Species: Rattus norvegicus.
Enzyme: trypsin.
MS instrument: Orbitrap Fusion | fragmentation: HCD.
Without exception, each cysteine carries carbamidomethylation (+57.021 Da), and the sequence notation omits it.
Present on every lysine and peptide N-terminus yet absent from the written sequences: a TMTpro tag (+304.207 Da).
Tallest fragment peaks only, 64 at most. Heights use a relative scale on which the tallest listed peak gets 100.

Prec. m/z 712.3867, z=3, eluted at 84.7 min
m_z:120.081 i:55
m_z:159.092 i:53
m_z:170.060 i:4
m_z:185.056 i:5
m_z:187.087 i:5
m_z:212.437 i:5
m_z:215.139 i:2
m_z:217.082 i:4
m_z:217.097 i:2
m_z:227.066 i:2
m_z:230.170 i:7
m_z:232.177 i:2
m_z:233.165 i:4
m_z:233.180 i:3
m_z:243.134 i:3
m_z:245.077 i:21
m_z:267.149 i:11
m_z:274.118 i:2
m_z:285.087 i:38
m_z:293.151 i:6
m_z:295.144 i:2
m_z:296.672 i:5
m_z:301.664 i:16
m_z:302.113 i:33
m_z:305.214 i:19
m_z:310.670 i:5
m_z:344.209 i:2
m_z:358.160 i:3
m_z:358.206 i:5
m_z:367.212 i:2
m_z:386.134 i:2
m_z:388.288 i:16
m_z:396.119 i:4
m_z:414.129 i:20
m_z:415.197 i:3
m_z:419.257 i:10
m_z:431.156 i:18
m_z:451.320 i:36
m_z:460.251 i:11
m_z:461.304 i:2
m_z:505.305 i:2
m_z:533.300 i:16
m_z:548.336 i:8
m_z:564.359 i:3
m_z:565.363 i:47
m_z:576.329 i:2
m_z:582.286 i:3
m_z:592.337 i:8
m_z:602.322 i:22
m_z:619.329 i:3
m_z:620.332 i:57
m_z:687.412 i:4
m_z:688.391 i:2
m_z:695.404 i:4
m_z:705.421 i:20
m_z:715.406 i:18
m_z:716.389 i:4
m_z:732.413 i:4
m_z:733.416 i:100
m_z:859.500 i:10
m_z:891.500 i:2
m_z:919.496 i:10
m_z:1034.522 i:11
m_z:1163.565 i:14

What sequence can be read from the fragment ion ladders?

Given a precursor m/z of 712.3867 and a charge of 3+, the neutral mass equals 2134.138 Da.

Reading from the C-terminal end, the y series starts at water plus a proton (19.018):
y1 451.320: +432.302 = K(+304.21)
y2 565.363: +114.043 = N
y4 859.500: +294.137 = tentatively F + F
Step from the last y ion to MH+: 1275.65 = an unresolved gap

b ions, from the N-terminus, starting at a proton (1.007):
b1 419.257: +418.250 = N with the terminal +304.21
b2 533.300: +114.043 = N
b3 620.332: +87.032 = S
b4 733.416: +113.084 = L/I
b5 919.496: +186.080 = W
b6 1034.522: +115.026 = D
b7 1163.565: +129.043 = E

Between the cleavages of b 1163.565 and y 859.500, by the precursor mass: 113.09 = L/I

The steps fix NNSLWDEL[gap 294.137]NK, where a mass stands for residues that they leave open. Read L as L or I.

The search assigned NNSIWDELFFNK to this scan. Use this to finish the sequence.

FF accounts for the 294.137 gap (calc. 294.137).
Total: 2134.134 Da calculated, 2134.138 Da from the precursor.

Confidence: 99%
Explained peaks: 451.320 [y1], 565.363 [y2], 859.500 [y4], 419.257 [b1], 533.300 [b2], 620.332 [b3], 733.416 [b4], 919.496 [b5], 1034.522 [b6], 1163.565 [b7], 548.336 [y2-NH3], 695.404 [y3-NH3], 602.322 [b3-H2O], 715.406 [b4-H2O], 716.389 [b4-NH3], 505.305 [a2], 592.337 [a3], 705.421 [a4], 891.500 [a5], 215.139 [EL-CO internal], 217.082 [DE-CO internal], 227.066 [DE-H2O internal], 243.134 [EL internal], 245.077 [DE internal], 267.149 [FF-CO internal], 274.118 [WD-CO internal], 295.144 [FF internal], 302.113 [WD internal], 358.160 [DEL internal], 415.197 [IWD internal], 431.156 [WDE internal], 120.081 [F immonium], 159.092 [W immonium], 305.214 [intact tag]